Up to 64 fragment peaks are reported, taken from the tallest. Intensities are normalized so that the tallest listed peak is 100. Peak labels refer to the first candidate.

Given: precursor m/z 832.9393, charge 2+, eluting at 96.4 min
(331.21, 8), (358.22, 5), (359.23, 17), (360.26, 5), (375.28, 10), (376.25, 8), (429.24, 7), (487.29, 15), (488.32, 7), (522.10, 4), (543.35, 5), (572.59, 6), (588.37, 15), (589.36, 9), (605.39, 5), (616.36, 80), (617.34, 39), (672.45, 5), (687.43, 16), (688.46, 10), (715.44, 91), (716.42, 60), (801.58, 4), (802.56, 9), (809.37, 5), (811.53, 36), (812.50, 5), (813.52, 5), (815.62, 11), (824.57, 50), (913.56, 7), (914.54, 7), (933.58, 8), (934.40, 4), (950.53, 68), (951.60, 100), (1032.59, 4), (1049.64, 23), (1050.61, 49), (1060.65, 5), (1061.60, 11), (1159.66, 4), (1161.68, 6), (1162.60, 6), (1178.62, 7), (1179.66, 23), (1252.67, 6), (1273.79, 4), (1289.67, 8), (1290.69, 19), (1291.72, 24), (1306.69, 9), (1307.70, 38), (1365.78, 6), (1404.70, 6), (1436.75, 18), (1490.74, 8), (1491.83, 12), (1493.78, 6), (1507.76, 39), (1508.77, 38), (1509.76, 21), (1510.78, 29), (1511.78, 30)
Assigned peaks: 375.28 -> y3 | 605.39 -> y5 | 950.53 -> y8 | 1049.64 -> y9 | 1178.62 -> y10 | 1306.69 -> y11 | 359.23 -> b1 | 487.29 -> b2 | 616.36 -> b3 | 715.44 -> b4 | 812.50 -> b5 | 913.56 -> b6 | 1060.65 -> b7 | 1161.68 -> b8 | 1290.69 -> b9 | 1490.74 -> b11 | 358.22 -> y3-NH3 | 933.58 -> y8-NH3 | 1289.67 -> y11-NH3 | 1273.79 -> b9-NH3 | 331.21 -> a1 | 687.43 -> a4 | 588.37 -> a3 or y5-NH3 | 360.26 -> b1 M+1 | 617.34 -> b3 M+1 | 934.40 -> y8-NH3 M+1
Assignment: [TMT6plex]-EQEVPTFTELSR
Match confidence: 99%
Runners-up: none
PTMs: a TMT 6/10/11-plex tag on the N-terminus
Molecular formula: C70[13C]4H118N17[15N]O25
Calculated mass: 1663.8620 Da
Error: +1.2 ppm
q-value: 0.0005
Source protein: DNA/RNA-binding protein KIN17 (KIN, O60870)
Measured neutral mass: 1663.864 Da

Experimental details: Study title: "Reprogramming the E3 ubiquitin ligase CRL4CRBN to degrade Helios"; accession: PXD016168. The sample is from Homo sapiens. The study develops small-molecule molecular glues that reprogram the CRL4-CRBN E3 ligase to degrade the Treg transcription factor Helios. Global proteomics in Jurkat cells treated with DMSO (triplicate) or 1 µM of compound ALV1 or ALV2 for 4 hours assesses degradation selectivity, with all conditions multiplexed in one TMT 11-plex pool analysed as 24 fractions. Conditions of this sample: run type: fraction series; strain: Jurkat; material: cells; health: T-cell acute lymphoblastic leukemia cell line; time: 4 hours; tmt channels: vehicle (DMSO) x3, ALV1 1 µM, ALV2 1 µM; fraction: 24. Digested with trypsin. Fragmentation: CID; instrument: Orbitrap Fusion Lumos. Fragment tolerance: 0.5 m/z.